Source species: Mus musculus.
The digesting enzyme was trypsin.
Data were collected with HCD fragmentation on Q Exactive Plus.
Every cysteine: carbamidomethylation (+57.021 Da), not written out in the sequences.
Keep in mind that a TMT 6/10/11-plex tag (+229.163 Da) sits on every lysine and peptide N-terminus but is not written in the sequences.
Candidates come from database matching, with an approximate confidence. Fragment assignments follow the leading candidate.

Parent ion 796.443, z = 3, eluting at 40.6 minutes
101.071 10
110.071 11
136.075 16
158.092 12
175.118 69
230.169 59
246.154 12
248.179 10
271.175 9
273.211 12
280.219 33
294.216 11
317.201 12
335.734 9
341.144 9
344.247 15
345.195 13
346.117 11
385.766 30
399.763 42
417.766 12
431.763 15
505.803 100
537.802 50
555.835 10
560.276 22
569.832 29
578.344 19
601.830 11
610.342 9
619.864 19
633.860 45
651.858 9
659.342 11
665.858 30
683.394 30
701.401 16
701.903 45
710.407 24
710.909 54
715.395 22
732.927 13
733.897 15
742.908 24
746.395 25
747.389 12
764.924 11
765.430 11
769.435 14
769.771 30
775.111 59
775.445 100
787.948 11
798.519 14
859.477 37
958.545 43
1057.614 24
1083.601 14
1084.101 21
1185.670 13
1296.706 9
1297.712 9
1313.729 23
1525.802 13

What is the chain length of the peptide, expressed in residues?
16 residues in total.

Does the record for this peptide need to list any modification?
Yes. The peptide carries the following: oxidation on M2.

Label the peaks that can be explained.
175.118: y1+ +R | 746.395: y6+ | 859.477: y7+ +I | 958.545: y8+ +V | 1057.614: y9+ +V | 1185.670: y10+ +Q | 1313.729: y11+ +Q | 1525.802: y13+ +PD | 294.216: b1++ +K | 431.763: b3++ +M(ox)Q | 537.802: b5++ +PD | 601.830: b6++ +Q | 665.858: b7++ +Q | 715.395: b8++ +V | 764.924: b9++ +V | 158.092: y1-NH3+ | 271.175: y2-NH3+ | 1296.706: y11-NH3+ | 798.519: b3-CH4SO+ | 775.111: precursor-CH4SO+++ | 341.144: int QPD | 346.117: int NCA | 101.071: imm Q | 230.169: cleaved tag | 765.430: b9++ isotope | 775.445: precursor-CH4SO+++ isotope | 1297.712: y11-NH3+ isotope

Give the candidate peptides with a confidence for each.
KM(ox)QPDQQVVINCAIIR
Match confidence: confident, 99%

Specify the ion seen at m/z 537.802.
mz=537.802; ion=b5++; description=the first 5 residues (KMQPD), charge 2+

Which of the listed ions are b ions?
b1, b3, b5, b6, b7, b8 and b9.

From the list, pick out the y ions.
y1, y6, y7, y8, y9, y10, y11 and y13.

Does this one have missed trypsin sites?
The sequence shows 1: after K1.